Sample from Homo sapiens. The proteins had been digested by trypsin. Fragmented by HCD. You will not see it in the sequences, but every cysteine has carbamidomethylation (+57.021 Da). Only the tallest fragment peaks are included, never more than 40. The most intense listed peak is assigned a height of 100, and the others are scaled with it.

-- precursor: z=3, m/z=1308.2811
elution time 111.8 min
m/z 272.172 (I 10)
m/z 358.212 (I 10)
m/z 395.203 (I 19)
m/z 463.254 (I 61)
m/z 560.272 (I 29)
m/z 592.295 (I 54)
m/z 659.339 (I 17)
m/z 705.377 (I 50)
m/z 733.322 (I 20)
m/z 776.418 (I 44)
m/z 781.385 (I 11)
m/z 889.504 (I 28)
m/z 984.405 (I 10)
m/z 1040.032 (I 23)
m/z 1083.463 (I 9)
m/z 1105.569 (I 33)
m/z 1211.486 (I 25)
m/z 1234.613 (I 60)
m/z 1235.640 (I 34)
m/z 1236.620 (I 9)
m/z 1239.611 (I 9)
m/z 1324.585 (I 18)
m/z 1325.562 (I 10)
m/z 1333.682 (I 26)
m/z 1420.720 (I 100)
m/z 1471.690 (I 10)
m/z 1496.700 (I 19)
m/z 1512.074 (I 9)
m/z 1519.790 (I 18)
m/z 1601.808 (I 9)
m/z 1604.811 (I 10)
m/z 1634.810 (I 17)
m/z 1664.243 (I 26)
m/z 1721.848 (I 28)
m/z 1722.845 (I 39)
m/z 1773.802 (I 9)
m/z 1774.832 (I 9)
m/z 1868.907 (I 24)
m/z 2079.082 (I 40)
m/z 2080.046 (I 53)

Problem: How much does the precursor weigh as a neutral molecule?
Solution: Take the m/z, subtract 1.00728, multiply what remains by 3, and you get 3921.821 Da.

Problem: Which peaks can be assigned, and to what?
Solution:
463.254	y4
592.295	y5 +E
705.377	y6 +L
776.418	y7 +A
889.504	y8 +L
1105.569	y10 +SE
1234.613	y11 +E
1333.682	y12 +V
1420.720	y13 +S
1519.790	y14 +V
1634.810	y15 +D
1721.848	y16 +S
1868.907	y17 +F
2079.082	y19 +PL
1040.032	y19 2+
733.322	b7
1211.486	b11
1324.585	b12 +L
358.212	y3-H2O
560.272	internal-PLFSD
659.339	internal-PLFSDV
1722.845	y16 13C

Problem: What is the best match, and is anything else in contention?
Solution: TSGQMEVYDAELFNMQPLFSDVSVESELALESQTK (very high, 99%)

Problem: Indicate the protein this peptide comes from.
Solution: DNA-directed RNA polymerase I subunit RPA49 (POLR1E, Q9GZS1), residues 95 to 129.